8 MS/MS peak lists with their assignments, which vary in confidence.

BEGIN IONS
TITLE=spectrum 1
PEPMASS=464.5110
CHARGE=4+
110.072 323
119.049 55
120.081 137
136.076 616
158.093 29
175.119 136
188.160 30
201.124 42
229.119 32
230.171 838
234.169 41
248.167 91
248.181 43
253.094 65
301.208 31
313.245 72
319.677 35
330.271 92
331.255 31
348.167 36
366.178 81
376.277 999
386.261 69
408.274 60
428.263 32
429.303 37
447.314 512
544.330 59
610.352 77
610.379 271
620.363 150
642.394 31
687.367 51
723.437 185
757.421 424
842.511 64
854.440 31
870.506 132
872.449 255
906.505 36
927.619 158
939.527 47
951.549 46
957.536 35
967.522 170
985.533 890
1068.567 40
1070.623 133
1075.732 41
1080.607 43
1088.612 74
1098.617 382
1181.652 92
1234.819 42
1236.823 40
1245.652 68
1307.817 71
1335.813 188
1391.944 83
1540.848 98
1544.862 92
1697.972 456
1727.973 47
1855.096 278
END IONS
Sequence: LDHK[TMT6plex]FDLM[Oxidation]YAK[TMT6plex] [confident]
Modifications: a TMT 6/10/11-plex tag on K4, oxidation on M8 and a TMT 6/10/11-plex tag on K11 | Chemical formula: C80[13C]8H137N17[15N]2O22S | Precursor mass error: +1.8 ppm
Explained peaks: 376.277 y(1), 447.314 y(2), 610.379 y(3), 757.421 y(4), 229.119 b(2), 366.178 b(3), 723.437 b(4), 870.506 b(5), 985.533 b(6), 1098.617 b(7), 1245.652 b(8), 429.303 y(2)-H2O, 348.167 b(3)-H2O, 967.522 b(6)-H2O, 1080.607 b(7)-H2O, 1181.652 b(8)-CH4SO, 201.124 a(2), 842.511 a(5), 957.536 a(6), 1070.623 a(7), 253.094 internal DH, 610.352 internal DHK[TMT6plex], 620.363 internal K[TMT6plex]FD, 642.394 internal HK[TMT6plex]F, 110.072 immonium H, 120.081 immonium F, 136.076 immonium Y, 230.171 cleaved tag

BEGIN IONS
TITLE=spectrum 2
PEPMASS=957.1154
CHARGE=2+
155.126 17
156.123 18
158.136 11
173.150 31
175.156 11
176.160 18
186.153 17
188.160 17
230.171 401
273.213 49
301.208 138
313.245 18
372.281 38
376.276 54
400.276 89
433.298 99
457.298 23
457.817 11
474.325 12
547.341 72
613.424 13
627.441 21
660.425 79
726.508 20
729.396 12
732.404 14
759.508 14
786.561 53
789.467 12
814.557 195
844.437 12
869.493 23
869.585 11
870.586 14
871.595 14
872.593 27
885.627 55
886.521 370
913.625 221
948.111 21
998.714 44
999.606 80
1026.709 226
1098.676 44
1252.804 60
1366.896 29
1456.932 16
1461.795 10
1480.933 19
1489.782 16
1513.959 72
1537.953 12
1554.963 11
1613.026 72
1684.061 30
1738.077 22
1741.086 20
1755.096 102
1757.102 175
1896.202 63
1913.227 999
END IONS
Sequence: [TMT6plex]-AVGK[TMT6plex]VIPELNGK[TMT6plex] at M+1 [confident]
Modifications: a TMT 6/10/11-plex tag on the N-terminus, a TMT 6/10/11-plex tag on K4 and a TMT 6/10/11-plex tag on K12 | Chemical formula: C79[13C]12H157N18[15N]3O22
Explained peaks: 376.276 y(1), 433.298 y(2), 547.341 y(3), 660.425 y(4), 789.467 y(5), 886.521 y(6), 999.606 y(7), 1098.676 y(8), 301.208 b(1), 400.276 b(2), 457.298 b(3), 814.557 b(4), 913.625 b(5), 1026.709 b(6), 1252.804 b(8), 869.493 y(6)-NH3, 273.213 a(1), 372.281 a(2), 786.561 a(4), 885.627 a(5), 998.714 a(6), 613.424 internal VGK[TMT6plex]V, 627.441 internal GK[TMT6plex]VI, 230.171 cleaved tag

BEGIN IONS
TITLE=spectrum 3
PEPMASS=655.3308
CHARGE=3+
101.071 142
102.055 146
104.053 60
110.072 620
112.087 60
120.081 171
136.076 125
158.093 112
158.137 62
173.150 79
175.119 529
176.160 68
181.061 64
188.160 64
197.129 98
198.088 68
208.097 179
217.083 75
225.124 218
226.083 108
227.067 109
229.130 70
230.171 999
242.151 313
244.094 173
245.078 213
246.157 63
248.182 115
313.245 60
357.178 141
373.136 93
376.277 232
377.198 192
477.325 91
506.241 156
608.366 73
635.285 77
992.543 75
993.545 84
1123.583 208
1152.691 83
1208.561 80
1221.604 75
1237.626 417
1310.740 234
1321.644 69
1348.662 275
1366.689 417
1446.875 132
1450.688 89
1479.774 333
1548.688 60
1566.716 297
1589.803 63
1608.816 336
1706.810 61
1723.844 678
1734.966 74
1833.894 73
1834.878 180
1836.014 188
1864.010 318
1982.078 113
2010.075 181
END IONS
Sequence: LQDEIQNMK[TMT6plex]EEMAR [confident]
Modifications: a TMT 6/10/11-plex tag on K9 | Chemical formula: C78[13C]4H139N22[15N]O28S2 | Precursor mass error: -0.0 ppm
Explained peaks: 175.119 y(1), 246.157 y(2), 377.198 y(3), 506.241 y(4), 635.285 y(5), 992.543 y(6), 1123.583 y(7), 1237.626 y(8), 242.151 b(2), 357.178 b(3), 158.093 y(1)-NH3, 229.130 y(2)-NH3, 1348.662 y(9)-NH3, 1589.803 y(11)-H2O, 225.124 b(2)-NH3, 373.136 internal QDE, 101.071 immonium Q, 102.055 immonium E, 104.053 immonium M, 112.087 immonium R-NH3, 230.171 cleaved tag, 993.545 y(6) isotope

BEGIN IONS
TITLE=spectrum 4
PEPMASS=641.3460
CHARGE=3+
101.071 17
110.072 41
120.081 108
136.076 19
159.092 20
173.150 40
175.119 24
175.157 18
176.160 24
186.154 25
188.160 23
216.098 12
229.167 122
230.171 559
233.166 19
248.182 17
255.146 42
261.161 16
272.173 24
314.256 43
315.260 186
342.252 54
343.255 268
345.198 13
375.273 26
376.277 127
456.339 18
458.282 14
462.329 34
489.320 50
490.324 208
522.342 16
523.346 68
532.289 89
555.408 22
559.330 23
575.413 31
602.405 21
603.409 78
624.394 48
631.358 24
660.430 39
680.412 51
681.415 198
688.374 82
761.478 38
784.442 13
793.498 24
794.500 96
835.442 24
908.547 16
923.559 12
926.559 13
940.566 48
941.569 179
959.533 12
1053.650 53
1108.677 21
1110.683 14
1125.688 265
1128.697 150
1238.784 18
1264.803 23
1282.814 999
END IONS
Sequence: [TMT6plex]-DLTEFQTNLVPYPR [fairly confident]
Modifications: a TMT 6/10/11-plex tag on the N-terminus | Chemical formula: C85[13C]4H137N20[15N]O26 | Precursor mass error: +0.7 ppm
Explained peaks: 175.119 y(1), 272.173 y(2), 532.289 y(4), 631.358 y(5), 959.533 y(8), 345.198 b(1), 458.282 b(2), 559.330 b(3), 688.374 b(4), 835.442 b(5), 255.146 y(2)-NH3, 101.071 immonium Q, 120.081 immonium F, 136.076 immonium Y, 230.171 cleaved tag

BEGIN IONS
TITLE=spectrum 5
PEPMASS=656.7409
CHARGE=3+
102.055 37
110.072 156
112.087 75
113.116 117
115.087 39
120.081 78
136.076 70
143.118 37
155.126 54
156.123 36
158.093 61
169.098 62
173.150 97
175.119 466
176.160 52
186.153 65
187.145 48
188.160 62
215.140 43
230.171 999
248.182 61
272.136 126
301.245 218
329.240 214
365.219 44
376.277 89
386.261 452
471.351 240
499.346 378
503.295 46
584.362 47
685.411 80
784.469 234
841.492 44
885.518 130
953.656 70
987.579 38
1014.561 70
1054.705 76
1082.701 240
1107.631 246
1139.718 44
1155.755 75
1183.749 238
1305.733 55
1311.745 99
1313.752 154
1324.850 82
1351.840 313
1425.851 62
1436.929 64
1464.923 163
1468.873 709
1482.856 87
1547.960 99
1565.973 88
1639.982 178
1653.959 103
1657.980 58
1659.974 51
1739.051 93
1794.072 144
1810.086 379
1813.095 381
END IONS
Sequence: [TMT6plex]-VGIPK[TMT6plex]ETPALTINR at M+1 [confident]
Modifications: a TMT 6/10/11-plex tag on the N-terminus and a TMT 6/10/11-plex tag on K5 | Chemical formula: C83[13C]8H157N21[15N]2O24
Explained peaks: 175.119 y(1), 503.295 y(4), 784.469 y(7), 885.518 y(8), 1014.561 y(9), 1468.873 y(11), 329.240 b(1), 386.261 b(2), 499.346 b(3), 953.656 b(5), 1082.701 b(6), 1183.749 b(7), 1351.840 b(9), 1464.923 b(10), 1565.973 b(11), 158.093 y(1)-NH3, 272.136 y(2)-NH3, 1547.960 b(11)-H2O, 301.245 a(1), 471.351 a(3), 1054.705 a(6), 1155.755 a(7), 1436.929 a(10), 169.098 internal PA, 187.145 internal LT-CO, 215.140 internal LT, 584.362 internal PK[TMT6plex]E, 685.411 internal PK[TMT6plex]ET, 102.055 immonium E, 112.087 immonium R-NH3, 230.171 cleaved tag

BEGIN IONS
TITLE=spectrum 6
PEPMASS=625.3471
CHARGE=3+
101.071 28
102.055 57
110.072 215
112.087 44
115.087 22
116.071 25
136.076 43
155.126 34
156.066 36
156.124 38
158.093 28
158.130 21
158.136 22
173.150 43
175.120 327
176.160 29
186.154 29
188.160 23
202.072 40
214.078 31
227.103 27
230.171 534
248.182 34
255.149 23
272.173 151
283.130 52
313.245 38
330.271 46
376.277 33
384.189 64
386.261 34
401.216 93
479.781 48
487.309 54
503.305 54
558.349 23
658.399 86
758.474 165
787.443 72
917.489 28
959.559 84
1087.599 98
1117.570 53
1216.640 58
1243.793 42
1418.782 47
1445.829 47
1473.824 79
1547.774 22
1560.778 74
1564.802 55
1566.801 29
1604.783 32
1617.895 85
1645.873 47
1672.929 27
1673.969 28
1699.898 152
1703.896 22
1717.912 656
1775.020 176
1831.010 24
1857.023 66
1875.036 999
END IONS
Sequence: [TMT6plex]-TVK[Succinyl]EEAEK[TMT6plex]PER [fairly confident]
Modifications: a TMT 6/10/11-plex tag on the N-terminus, succinylation on K3 and a TMT 6/10/11-plex tag on K8 | Chemical formula: C75[13C]8H138N18[15N]2O28 | Precursor mass error: -0.2 ppm
Explained peaks: 175.120 y(1), 401.216 y(3), 758.474 y(4), 479.781 y(6)++, 1087.599 y(7), 1216.640 y(8), 658.399 b(3), 787.443 b(4), 1473.824 b(8), 158.093 y(1)-NH3, 384.189 y(3)-NH3, 1445.829 a(8), 558.349 internal AEK[TMT6plex], 102.055 immonium E, 112.087 immonium R-NH3, 230.171 cleaved tag

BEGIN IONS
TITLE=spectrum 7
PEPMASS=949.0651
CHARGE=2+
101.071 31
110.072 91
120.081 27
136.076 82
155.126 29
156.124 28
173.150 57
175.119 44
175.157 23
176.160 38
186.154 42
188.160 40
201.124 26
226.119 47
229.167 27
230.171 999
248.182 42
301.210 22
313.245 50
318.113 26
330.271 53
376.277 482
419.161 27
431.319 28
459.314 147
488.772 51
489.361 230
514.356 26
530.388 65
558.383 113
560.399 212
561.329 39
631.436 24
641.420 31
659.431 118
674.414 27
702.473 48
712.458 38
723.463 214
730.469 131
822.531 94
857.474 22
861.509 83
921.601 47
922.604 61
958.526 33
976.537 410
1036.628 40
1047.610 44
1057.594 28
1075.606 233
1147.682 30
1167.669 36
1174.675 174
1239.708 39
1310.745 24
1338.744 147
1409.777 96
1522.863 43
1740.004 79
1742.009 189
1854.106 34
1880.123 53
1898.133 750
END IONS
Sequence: K[TMT6plex]TVTAMDVVYALK[TMT6plex] [leaning]; or [TMT6plex]-KTVTAMDVVYALK[TMT6plex] [doubtful]
Explained peaks under the best match: 376.277 y(1), 489.361 y(2), 560.399 y(3), 723.463 y(4), 822.531 y(5), 921.601 y(6), 1036.628 y(7), 1167.669 y(8), 459.314 b(2), 558.383 b(3), 659.431 b(4), 730.469 b(5), 861.509 b(6), 976.537 b(7), 488.772 b(7)++, 1075.606 b(8), 1174.675 b(9), 641.420 b(4)-H2O, 712.458 b(5)-H2O, 958.526 b(7)-H2O, 1057.594 b(8)-H2O, 330.271 a(1), 431.319 a(2), 530.388 a(3), 631.436 a(4), 702.473 a(5), 1047.610 a(8), 201.124 internal TV, 318.113 internal AMD, 419.161 internal TAMD, 136.076 immonium Y, 230.171 cleaved tag

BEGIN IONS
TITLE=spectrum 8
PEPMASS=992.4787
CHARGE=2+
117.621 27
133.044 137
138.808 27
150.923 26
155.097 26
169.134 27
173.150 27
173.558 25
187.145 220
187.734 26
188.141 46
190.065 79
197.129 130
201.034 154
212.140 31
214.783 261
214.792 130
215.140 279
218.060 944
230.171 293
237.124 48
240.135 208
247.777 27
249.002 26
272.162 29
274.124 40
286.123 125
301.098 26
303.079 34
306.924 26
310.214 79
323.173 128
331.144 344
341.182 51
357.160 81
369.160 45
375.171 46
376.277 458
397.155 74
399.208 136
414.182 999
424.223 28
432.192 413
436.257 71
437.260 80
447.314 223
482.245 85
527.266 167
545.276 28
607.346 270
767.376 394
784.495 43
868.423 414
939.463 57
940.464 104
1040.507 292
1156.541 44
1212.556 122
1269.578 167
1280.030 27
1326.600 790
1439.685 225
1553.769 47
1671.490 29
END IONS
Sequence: GC[Carbamidomethyl]ITIIGGGDTATC[Carbamidomethyl]C[Carbamidomethyl]AK[TMT6plex] [confident]
Modifications: carbamidomethylation on C2, carbamidomethylation on C14, carbamidomethylation on C15 and a TMT 6/10/11-plex tag on K17 | Chemical formula: C77[13C]4H139N22[15N]O28S3 | Precursor mass error: +0.1 ppm
Explained peaks: 376.277 y(1), 447.314 y(2), 607.346 y(3), 767.376 y(4), 868.423 y(5), 939.463 y(6), 1040.507 y(7), 1212.556 y(9), 1269.578 y(10), 1326.600 y(11), 1439.685 y(12), 218.060 b(2), 331.144 b(3), 432.192 b(4), 545.276 b(5), 414.182 b(4)-H2O, 527.266 b(5)-H2O, 190.065 a(2), 187.145 internal IT-CO, 197.129 internal IT-H2O, 215.140 internal IT, 274.124 internal C[Carbamidomethyl]I, 357.160 internal C[Carbamidomethyl]IT-H2O, 375.171 internal C[Carbamidomethyl]IT, 133.044 immonium C(cam), 230.171 cleaved tag

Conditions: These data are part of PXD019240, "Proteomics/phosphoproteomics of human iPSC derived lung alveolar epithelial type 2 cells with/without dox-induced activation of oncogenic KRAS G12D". Organism: Homo sapiens. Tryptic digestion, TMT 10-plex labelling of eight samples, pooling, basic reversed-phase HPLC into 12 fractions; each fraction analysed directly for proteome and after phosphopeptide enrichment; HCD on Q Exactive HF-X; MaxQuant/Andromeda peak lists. The enzyme used for digestion was trypsin. Spectra from Q Exactive HF-X. Charge deconvolution was applied to those fragments whose charge was readable.